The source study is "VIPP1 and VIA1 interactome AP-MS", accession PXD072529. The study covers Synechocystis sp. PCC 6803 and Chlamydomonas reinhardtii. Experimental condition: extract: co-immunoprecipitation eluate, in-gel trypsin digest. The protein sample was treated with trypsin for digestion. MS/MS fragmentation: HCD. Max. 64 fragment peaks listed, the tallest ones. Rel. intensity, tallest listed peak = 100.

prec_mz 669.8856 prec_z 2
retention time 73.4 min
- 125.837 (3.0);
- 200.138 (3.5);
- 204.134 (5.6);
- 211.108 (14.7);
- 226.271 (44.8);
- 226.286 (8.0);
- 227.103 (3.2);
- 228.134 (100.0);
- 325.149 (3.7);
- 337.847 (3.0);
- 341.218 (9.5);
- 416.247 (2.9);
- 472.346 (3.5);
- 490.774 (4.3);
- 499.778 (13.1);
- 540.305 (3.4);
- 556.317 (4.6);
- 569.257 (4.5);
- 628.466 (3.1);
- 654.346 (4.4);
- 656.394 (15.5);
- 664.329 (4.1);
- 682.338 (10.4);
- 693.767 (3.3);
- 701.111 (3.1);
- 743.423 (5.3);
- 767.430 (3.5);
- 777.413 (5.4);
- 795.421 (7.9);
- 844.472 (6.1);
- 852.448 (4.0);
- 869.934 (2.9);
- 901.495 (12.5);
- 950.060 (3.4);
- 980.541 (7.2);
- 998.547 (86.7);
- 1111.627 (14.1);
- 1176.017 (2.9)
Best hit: VQLPGTSPELLGK
Match confidence: 99%
Calculated monoisotopic mass: 1337.7555 Da
Precursor mass error: +0.9 ppm
Cleavages seen: 7 of 12
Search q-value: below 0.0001
Protein match: AAA+ ATPase domain-containing protein (CHLRE_17g720050v5, A8J6C7)
Protein positions: 125-137
Taxon: Chlamydomonas reinhardtii
Precursor neutral mass: 1337.757 Da
Stretches of unproven order: V1-Q2, P8-L11, G12-K13
Interpreted peaks:
ion	m/z
y2	204.13
y6	656.39
y7	743.42
y8	844.47
y9	901.50
y10	998.55
y10(2+)	499.78
y11	1111.63
y11(2+)	556.32
b2	228.13
b3	341.22
y10-H2O	980.54
y10-H2O(2+)	490.77
b2-NH3	211.11
a2	200.14
internal PE	227.10
internal PGTSPE	569.26